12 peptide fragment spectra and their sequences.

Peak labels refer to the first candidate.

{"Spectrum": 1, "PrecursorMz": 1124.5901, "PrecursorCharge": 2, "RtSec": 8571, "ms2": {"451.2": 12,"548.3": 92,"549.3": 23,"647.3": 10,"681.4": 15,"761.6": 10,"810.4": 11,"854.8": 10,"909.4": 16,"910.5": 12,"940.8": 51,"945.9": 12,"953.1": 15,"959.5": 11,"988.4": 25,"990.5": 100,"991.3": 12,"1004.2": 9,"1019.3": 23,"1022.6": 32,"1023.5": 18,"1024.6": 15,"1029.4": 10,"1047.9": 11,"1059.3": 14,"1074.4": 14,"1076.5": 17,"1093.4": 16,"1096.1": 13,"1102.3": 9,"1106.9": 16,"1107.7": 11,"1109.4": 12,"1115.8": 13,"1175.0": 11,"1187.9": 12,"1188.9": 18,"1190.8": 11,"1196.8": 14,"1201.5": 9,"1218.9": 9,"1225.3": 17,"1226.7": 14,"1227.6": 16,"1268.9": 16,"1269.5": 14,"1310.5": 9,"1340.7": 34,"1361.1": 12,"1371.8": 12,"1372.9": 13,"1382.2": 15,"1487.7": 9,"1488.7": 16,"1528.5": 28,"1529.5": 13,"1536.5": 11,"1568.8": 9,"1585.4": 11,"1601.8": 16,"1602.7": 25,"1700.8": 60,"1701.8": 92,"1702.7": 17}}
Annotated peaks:
| m/z | ion |
|---|---|
| 451.2 | y1 |
| 548.3 | y2 |
| 647.3 | y3 |
| 681.4 | b3 |
| 761.6 | y4 |
| 810.4 | b4 |
| 909.4 | b5 |
| 1022.6 | b6 |
| 1023.5 | b6 isotope |
| 1115.8 | p-H2O^2 |
| 1226.7 | y8 |
| 1269.5 | b8 |
| 1487.7 | b10 |
| 1601.8 | b11 |
| 1700.8 | b12 |
Suggested sequence: [TMTpro]-NFDEVISC[Carbamidomethyl]FANVPK[TMTpro]
Estimated probability: 99%
PTMs: a TMTpro tag on the N-terminus, carbamidomethylation on C8 and a TMTpro tag on K14
Molecular formula: C89[13C]14H160N20[15N]4O29S
Neutral mass: 2247.166 Da

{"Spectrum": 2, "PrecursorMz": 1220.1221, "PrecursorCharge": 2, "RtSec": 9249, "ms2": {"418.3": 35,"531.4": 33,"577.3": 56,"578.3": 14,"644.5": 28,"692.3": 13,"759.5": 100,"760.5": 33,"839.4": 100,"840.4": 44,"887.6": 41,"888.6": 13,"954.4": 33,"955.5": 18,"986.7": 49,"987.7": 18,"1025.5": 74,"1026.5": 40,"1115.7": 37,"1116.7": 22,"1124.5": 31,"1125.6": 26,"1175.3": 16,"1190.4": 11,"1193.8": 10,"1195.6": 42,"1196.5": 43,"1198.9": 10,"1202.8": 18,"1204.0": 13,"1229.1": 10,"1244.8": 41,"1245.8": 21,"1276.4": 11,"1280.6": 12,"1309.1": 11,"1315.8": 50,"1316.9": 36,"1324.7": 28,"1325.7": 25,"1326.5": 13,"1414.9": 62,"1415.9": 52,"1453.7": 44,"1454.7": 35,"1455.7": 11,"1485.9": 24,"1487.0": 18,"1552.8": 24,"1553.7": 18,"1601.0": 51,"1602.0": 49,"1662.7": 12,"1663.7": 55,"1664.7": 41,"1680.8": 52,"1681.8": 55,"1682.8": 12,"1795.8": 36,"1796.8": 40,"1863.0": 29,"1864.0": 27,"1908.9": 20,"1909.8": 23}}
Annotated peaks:
| m/z | ion |
|---|---|
| 418.3 | b1 |
| 531.4 | b2 |
| 577.3 | y4 |
| 578.3 | y4 isotope |
| 644.5 | b3 |
| 692.3 | y5 |
| 759.5 | b4 |
| 760.5 | b4 isotope |
| 839.4 | y6 |
| 840.4 | y6 isotope |
| 887.6 | b5 |
| 888.6 | b5 isotope |
| 954.4 | y7 |
| 955.5 | y7 isotope |
| 986.7 | b6 |
| 987.7 | b6 isotope |
| 1025.5 | y8 |
| 1026.5 | y8 isotope |
| 1115.7 | b7 |
| 1116.7 | b7 isotope |
| 1124.5 | y9 |
| 1125.6 | y9 isotope |
| 1195.6 | y10 |
| 1244.8 | b8 |
| 1245.8 | b8 isotope |
| 1315.8 | b9 |
| 1316.9 | b9 isotope |
| 1324.7 | y11 |
| 1325.7 | y11 isotope |
| 1414.9 | b10 |
| 1415.9 | b10 isotope |
| 1453.7 | y12 |
| 1454.7 | y12 isotope |
| 1485.9 | b11 |
| 1487.0 | b11 isotope |
| 1552.8 | y13 |
| 1553.7 | y13 isotope |
| 1601.0 | b12 |
| 1602.0 | b12 isotope |
| 1662.7 | y14-H2O |
| 1680.8 | y14 |
| 1681.8 | y14 isotope |
| 1795.8 | y15 |
| 1796.8 | y15 isotope |
| 1863.0 | b14 |
| 1864.0 | b14 isotope |
| 1908.9 | y16 |
| 1909.8 | y16 isotope |
Suggested sequence: [TMTpro]-ILLDQVEEAVADFDEC[Carbamidomethyl]IR
Estimated probability: 99%
PTMs: a TMTpro tag on the N-terminus and carbamidomethylation on C16
Molecular formula: C100[13C]7H172N24[15N]2O36S
Neutral mass: 2438.230 Da

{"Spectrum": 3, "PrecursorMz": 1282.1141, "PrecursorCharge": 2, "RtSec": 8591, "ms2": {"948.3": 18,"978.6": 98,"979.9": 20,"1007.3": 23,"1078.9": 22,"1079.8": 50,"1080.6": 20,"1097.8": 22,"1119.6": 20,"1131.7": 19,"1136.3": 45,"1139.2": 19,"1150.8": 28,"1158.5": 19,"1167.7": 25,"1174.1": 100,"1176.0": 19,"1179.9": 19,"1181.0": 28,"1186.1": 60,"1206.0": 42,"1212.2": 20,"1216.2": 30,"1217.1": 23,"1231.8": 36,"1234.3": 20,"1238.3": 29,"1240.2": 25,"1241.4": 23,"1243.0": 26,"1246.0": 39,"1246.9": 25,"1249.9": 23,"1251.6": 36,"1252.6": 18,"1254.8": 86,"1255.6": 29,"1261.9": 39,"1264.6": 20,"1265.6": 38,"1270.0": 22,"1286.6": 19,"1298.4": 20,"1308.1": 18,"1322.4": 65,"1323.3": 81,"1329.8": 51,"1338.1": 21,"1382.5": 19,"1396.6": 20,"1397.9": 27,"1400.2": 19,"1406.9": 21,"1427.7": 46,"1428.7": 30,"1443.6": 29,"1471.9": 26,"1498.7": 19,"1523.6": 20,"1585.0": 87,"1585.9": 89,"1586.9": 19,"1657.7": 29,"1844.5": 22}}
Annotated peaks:
| m/z | ion |
|---|---|
| 1119.6 | y6-NH3 |
| 1136.3 | y6 |
| 1167.7 | b8 |
| 1265.6 | y7 |
| 1298.4 | b9 |
| 1396.6 | y8 |
| 1427.7 | b10 |
| 1428.7 | b10 isotope |
| 1657.7 | y10 |
Suggested sequence: [TMTpro]-EGGLNMNFMESYFC[Carbamidomethyl]QK[TMTpro]
Estimated probability: 90%
PTMs: a TMTpro tag on the N-terminus, carbamidomethylation on C14 and a TMTpro tag on K16
Molecular formula: C100[13C]14H173N23[15N]4O33S3
Neutral mass: 2562.214 Da

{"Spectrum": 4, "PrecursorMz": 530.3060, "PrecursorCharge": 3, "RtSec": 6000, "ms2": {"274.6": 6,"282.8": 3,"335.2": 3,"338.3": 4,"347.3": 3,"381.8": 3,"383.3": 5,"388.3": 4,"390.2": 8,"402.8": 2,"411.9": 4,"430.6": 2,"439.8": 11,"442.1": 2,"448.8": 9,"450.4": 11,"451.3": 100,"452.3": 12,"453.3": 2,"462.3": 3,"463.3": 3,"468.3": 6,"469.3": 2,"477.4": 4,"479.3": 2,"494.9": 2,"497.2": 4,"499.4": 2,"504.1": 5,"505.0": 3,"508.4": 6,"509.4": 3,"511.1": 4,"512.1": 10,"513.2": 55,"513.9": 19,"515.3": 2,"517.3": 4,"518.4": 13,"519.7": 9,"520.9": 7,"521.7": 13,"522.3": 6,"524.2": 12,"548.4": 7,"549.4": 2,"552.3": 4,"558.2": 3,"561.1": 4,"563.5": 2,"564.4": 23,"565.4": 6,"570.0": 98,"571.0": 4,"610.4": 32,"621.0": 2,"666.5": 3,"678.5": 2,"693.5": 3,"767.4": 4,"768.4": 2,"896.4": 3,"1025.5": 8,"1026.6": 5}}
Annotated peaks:
| m/z | ion |
|---|---|
| 347.3 | y3^2 |
| 411.9 | y4^2 |
| 439.8 | b5-H2O^2 |
| 448.8 | b5^2 |
| 451.3 | y1 |
| 452.3 | y1 isotope |
| 462.3 | y5^2 |
| 468.3 | b1 |
| 469.3 | b1 isotope |
| 513.2 | b6^2 or y6^2 |
| 564.4 | y2 |
| 570.0 | b7^2 |
| 666.5 | b3 |
| 693.5 | y3 |
| 767.4 | b4 |
| 768.4 | b4 isotope |
| 896.4 | b5 |
| 1025.5 | b6 |
| 1026.6 | b6 isotope |
Suggested sequence: [TMTpro]-YPTTEELK[TMTpro]
Estimated probability: 99%
PTMs: a TMTpro tag on the N-terminus and a TMTpro tag on K8
Molecular formula: C60[13C]14H119N11[15N]4O22
Neutral mass: 1587.896 Da

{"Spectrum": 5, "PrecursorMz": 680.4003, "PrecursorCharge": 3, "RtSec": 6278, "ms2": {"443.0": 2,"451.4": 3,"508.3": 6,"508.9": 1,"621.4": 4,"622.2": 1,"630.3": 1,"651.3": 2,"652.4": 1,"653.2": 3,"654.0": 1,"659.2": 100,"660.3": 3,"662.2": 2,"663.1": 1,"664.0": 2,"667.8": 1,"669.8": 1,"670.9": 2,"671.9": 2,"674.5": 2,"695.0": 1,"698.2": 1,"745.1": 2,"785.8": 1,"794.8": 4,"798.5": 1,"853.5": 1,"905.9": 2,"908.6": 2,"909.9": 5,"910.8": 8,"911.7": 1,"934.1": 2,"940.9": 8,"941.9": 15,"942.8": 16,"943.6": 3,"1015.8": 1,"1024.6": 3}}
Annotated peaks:
| m/z | ion |
|---|---|
| 443.0 | b2^2 |
| 451.4 | y1 |
| 508.3 | b3^2 |
| 621.4 | b5^2 |
| 674.5 | p-H2O^3 |
| 1024.6 | y6 |
Suggested sequence: [TMTpro]-FK[TMTpro]MPEM[Oxidation]SIK[TMTpro]
Estimated probability: 90%
PTMs: a TMTpro tag on the N-terminus, a TMTpro tag on K2, oxidation on M6 and a TMTpro tag on K9
Molecular formula: C74[13C]21H158N14[15N]6O23S2
Neutral mass: 2038.179 Da

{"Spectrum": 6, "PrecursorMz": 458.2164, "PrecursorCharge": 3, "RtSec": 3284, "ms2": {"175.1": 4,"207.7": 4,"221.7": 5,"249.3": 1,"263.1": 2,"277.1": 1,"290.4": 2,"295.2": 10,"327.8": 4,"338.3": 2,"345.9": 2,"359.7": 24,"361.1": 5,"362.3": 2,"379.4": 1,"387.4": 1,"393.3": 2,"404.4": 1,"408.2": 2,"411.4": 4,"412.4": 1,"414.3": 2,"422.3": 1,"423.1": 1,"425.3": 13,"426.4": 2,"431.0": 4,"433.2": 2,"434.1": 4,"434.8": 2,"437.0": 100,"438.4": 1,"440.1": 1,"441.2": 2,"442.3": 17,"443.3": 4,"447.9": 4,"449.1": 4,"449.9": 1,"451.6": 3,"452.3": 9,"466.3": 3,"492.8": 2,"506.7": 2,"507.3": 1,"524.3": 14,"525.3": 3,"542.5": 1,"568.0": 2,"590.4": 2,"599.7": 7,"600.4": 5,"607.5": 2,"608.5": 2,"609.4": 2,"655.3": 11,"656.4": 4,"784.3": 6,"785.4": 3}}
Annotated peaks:
| m/z | ion |
|---|---|
| 175.1 | y1 |
| 221.7 | b1^2 |
| 295.2 | b2^2 |
| 359.7 | b3^2 |
| 414.3 | a1 |
| 425.3 | b4^2 |
| 442.3 | b1 |
| 443.3 | b1 isotope |
| 452.3 | p-H2O^3 |
| 466.3 | y7^2 |
| 506.7 | b5^2 |
| 524.3 | y4 |
| 525.3 | y4 isotope |
| 599.7 | b7^2 |
| 655.3 | y5 |
| 656.4 | y5 isotope |
| 784.3 | y6 |
| 785.4 | y6 isotope |
Suggested sequence: [TMTpro]-HM[Oxidation]EMYADR
Estimated probability: 99%
PTMs: a TMTpro tag on the N-terminus and oxidation on M2
Molecular formula: C51[13C]7H90N14[15N]2O18S2
Neutral mass: 1371.627 Da

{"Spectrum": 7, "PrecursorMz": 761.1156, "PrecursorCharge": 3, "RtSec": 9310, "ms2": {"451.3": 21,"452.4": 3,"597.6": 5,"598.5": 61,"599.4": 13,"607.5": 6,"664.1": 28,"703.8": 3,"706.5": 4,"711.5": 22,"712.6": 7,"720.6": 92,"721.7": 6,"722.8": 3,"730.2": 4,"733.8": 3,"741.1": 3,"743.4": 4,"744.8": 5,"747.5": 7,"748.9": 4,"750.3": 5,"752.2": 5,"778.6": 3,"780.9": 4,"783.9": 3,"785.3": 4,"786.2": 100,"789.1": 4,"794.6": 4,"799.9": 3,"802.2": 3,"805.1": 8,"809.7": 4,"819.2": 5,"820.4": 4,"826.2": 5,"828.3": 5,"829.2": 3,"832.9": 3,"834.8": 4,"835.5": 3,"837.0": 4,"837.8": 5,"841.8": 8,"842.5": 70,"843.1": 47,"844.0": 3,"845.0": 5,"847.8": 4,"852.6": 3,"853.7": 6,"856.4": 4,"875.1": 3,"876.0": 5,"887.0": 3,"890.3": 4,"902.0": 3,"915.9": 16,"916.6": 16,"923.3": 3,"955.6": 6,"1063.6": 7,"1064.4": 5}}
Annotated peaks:
| m/z | ion |
|---|---|
| 451.3 | y1 |
| 452.4 | y1 isotope |
| 598.5 | y2 |
| 599.4 | y2 isotope |
| 664.1 | b8^2 or y8-H2O^2 |
| 711.5 | y3 |
| 712.6 | y3 isotope |
| 720.6 | b9^2 |
| 786.2 | b10^2 |
| 842.5 | y4 |
| 915.9 | b12^2 |
| 955.6 | y5 |
Suggested sequence: [TMTpro]-RLDFTEFLLMIFK[TMTpro]
Estimated probability: 99%
PTMs: a TMTpro tag on the N-terminus and a TMTpro tag on K13
Molecular formula: C97[13C]14H175N19[15N]4O25S
Neutral mass: 2280.325 Da

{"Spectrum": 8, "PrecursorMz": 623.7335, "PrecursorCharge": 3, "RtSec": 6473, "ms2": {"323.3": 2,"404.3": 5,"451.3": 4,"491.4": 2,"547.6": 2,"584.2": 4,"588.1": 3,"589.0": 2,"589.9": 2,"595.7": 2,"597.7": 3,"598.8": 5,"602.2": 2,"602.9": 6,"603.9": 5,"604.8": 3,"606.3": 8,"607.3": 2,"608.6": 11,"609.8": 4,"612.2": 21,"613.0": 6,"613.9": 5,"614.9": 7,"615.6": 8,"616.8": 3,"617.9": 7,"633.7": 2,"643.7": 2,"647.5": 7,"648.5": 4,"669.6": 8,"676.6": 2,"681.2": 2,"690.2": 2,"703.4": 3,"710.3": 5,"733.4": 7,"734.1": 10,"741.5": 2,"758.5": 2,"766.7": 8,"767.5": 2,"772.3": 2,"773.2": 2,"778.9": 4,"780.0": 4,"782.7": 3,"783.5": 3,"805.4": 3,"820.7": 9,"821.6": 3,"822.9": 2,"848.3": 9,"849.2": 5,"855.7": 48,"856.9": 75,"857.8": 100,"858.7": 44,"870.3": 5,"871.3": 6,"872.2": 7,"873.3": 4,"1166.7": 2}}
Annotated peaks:
| m/z | ion |
|---|---|
| 404.3 | b1 |
| 451.3 | y3 |
| 491.4 | b2 |
| 612.2 | b6^2 |
| 647.5 | y5 |
| 690.2 | y9^2 |
| 703.4 | b4 |
| 733.4 | y10^2 |
| 766.7 | b9^2 |
| 848.3 | b10^2 |
| 1166.7 | y7 |
Suggested sequence: [TMTpro]-VSIVSK[TMTpro]PVLYR
Estimated probability: 90%
PTMs: a TMTpro tag on the N-terminus and a TMTpro tag on K6
Molecular formula: C75[13C]14H151N17[15N]4O21
Neutral mass: 1868.179 Da

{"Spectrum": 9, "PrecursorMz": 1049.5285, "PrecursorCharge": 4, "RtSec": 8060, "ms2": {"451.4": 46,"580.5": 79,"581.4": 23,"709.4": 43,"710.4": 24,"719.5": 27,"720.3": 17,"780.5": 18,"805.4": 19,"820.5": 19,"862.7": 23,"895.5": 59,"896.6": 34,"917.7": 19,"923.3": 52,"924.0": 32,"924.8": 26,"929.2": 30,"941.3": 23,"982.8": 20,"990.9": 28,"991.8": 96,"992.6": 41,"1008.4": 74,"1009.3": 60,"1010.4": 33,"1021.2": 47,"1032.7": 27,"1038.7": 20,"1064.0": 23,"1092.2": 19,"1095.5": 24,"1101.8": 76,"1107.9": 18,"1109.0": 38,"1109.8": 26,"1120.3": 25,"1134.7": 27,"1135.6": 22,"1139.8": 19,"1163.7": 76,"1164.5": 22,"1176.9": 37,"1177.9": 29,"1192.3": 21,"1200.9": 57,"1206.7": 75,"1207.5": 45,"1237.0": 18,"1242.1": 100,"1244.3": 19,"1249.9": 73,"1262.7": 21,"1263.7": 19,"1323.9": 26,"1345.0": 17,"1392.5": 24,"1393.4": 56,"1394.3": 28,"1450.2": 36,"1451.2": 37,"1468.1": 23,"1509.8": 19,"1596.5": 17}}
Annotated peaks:
| m/z | ion |
|---|---|
| 451.4 | y1 |
| 580.5 | y2 |
| 581.4 | y2 isotope |
| 709.4 | y3 |
| 710.4 | y3 isotope |
| 719.5 | b4 |
| 780.5 | y4 |
| 820.5 | b5 |
| 895.5 | y5 |
| 896.6 | y5 isotope |
| 917.7 | b14-H2O^2 |
| 990.9 | b15^2 |
| 1008.4 | y6 or y12^2 |
| 1038.7 | b16-H2O^2 |
| 1107.9 | y14^2 |
| 1134.7 | b8 |
| 1135.6 | b8 isotope |
| 1237.0 | y16^2 |
| 1262.7 | b9 |
| 1263.7 | b9 isotope |
| 1392.5 | b20^2 |
| 1450.2 | b21^2 |
Suggested sequence: [TMTpro]-GDLETSNLQDMQSQEISGLK[TMTpro]DC[Carbamidomethyl]EIDAEEK[TMTpro]
Estimated probability: 99%
PTMs: a TMTpro tag on the N-terminus, a TMTpro tag on K20, carbamidomethylation on C22 and a TMTpro tag on K29
Molecular formula: C156[13C]21H291N39[15N]6O66S2
Neutral mass: 4194.085 Da

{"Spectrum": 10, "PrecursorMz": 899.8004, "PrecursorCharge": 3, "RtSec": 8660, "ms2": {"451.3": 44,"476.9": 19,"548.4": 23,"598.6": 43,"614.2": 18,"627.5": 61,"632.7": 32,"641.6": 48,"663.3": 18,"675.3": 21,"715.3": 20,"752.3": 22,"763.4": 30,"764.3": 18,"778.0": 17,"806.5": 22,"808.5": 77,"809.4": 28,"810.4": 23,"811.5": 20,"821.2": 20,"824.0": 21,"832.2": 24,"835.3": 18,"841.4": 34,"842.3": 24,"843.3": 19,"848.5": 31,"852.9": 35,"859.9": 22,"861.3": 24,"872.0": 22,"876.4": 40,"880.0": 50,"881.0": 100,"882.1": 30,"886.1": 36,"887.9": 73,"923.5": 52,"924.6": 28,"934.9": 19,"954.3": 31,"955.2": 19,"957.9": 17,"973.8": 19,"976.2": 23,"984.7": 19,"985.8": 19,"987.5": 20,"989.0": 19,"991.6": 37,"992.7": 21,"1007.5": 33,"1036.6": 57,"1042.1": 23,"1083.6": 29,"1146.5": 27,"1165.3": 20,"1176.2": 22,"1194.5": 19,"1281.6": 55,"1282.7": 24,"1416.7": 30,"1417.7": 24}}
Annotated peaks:
| m/z | ion |
|---|---|
| 451.3 | y1 |
| 548.4 | y2 |
| 627.5 | b9^2 |
| 641.6 | y8^2 |
| 663.3 | y3 |
| 675.3 | b4 |
| 887.9 | b13^2 |
| 923.5 | y5 |
| 924.6 | y5 isotope |
| 1083.6 | b7 |
| 1281.6 | y8 |
| 1282.7 | y8 isotope |
| 1416.7 | b10 |
| 1417.7 | b10 isotope |
Suggested sequence: [TMTpro]-ADAIYNMIGYPNFIM[Oxidation]DPK[TMTpro]
Estimated probability: 90%
PTMs: a TMTpro tag on the N-terminus, oxidation on M15 and a TMTpro tag on K18
Molecular formula: C111[13C]14H191N23[15N]4O34S2
Neutral mass: 2696.379 Da

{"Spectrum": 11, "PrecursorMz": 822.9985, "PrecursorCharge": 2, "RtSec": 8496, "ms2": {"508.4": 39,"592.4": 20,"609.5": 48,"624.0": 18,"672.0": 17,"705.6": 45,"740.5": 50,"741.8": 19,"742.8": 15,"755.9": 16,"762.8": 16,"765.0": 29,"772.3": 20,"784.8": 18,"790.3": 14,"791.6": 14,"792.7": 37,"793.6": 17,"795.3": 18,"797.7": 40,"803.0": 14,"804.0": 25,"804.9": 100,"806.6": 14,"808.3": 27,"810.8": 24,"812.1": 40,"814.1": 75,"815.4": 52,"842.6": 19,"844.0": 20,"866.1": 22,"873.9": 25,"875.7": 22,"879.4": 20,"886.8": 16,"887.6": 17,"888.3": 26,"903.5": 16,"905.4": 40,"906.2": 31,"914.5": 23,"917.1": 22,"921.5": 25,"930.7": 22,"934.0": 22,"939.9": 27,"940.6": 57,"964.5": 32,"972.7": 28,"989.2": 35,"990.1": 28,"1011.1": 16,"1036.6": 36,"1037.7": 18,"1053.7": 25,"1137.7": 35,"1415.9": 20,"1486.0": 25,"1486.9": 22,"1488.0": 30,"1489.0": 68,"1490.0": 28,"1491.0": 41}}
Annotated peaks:
| m/z | ion |
|---|---|
| 508.4 | y2 |
| 592.4 | b3 |
| 609.5 | y3 |
| 705.6 | b4 |
| 740.5 | y4 |
| 814.1 | p-H2O^2 |
| 887.6 | b6-H2O |
| 940.6 | y6 |
| 1036.6 | b7 |
| 1037.7 | b7 isotope |
| 1053.7 | y7 |
| 1137.7 | b8 |
Suggested sequence: [TMTpro]-SSLLSLMTGK[TMTpro]
Estimated probability: 99%
PTMs: a TMTpro tag on the N-terminus and a TMTpro tag on K10
Molecular formula: C60[13C]14H131N13[15N]4O21S
Neutral mass: 1643.982 Da

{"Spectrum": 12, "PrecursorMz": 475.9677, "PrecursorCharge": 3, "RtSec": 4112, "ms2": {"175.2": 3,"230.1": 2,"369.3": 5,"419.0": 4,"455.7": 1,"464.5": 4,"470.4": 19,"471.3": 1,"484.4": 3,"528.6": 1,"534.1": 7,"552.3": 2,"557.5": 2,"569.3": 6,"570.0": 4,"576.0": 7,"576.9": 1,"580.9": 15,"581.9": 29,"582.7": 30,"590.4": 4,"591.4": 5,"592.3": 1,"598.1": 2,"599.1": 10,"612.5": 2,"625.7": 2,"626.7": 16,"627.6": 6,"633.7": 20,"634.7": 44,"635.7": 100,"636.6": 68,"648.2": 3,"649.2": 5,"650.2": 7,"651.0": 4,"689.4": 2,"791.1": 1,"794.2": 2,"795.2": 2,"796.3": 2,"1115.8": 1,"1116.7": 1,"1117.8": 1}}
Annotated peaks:
| m/z | ion |
|---|---|
| 175.2 | y1 |
| 230.1 | y4^2 |
| 369.3 | b1^2 |
| 419.0 | b2^2 |
| 470.4 | p-H2O^3 |
| 484.4 | b3^2 |
| 534.1 | b4^2 |
| 569.3 | b5^2 |
| 590.4 | y5 |
| 626.7 | b6^2 |
| 689.4 | y6 |
Suggested sequence: [TMTpro]-K[TMTpro]VMVANR
Estimated probability: 90%
PTMs: a TMTpro tag on the N-terminus and a TMTpro tag on K1
Molecular formula: C50[13C]14H114N14[15N]4O15S
Neutral mass: 1424.881 Da

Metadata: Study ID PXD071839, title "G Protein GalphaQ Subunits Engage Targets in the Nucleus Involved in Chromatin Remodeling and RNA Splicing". Sample: Homo sapiens. Enzymatic digestion was performed using trypsin. Recorded with CID fragmentation (instrument: Orbitrap Fusion). Fragments were measured at unit resolution, so match them within 0.5 m/z.